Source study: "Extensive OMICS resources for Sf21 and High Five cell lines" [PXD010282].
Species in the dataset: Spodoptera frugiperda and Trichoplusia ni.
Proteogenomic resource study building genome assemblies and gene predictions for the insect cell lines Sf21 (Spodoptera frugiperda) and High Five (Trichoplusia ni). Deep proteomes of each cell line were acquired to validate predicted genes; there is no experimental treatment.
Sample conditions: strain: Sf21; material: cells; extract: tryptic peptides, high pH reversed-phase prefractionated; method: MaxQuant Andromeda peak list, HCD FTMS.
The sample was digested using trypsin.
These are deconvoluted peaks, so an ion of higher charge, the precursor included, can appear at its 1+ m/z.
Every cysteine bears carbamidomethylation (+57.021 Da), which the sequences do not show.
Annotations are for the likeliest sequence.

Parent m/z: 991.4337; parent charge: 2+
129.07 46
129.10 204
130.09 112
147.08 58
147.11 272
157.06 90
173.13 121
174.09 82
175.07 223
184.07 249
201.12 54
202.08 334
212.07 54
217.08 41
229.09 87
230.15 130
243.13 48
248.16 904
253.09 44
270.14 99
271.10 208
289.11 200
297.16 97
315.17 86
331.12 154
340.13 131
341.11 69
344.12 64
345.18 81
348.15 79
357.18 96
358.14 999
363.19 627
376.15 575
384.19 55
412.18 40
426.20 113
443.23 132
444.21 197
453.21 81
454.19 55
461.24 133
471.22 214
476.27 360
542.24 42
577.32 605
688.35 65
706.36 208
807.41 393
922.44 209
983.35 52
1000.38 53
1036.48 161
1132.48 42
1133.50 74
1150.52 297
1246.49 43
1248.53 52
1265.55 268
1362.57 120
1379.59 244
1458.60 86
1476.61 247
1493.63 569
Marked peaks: {"y1-H2O": 129.10, "y1-NH3": 130.09, "a2": 147.08, "y1": 147.11, "b2-H2O": 157.06, "internal-SI-CO": 173.13, "internal-SN-CO": 174.09, "b2": 175.07, "internal-SN-H2O": 184.07, "internal-SI": 201.12, "internal-SN": 202.08, "internal-DT": 217.08, "internal-NN": 229.09, "y2-H2O": 230.15, "y2": 248.16, "b3-H2O": 271.10, "b3": 289.11, "internal-NSI-H2O": 297.16, "internal-NSI": 315.17, "internal-NDT": 331.12, "internal-NND": 344.12, "y3-H2O": 345.18, "a4": 348.15, "b4-H2O": 358.14, "y3": 363.19, "b4": 376.15, "b5-H2O": 471.22, "y4": 476.27, "y5": 577.32, "y6-H2O": 688.35, "y6": 706.36, "y7": 807.41, "y8": 922.44, "y9": 1036.48, "y10-NH3": 1133.50, "y10": 1150.52, "y11-NH3": 1248.53, "y11": 1265.55, "y12-NH3": 1362.57, "y12": 1379.59, "y13-NH3": 1476.61, "y13": 1493.63}
Peptide call: SSNSINNDNNDTETLDTK - 0.99
Calculated mass: 1980.8508 Da
Precursor mass error: +1.0 ppm
Measured neutral mass: 1980.853 Da
Order taken from the database: none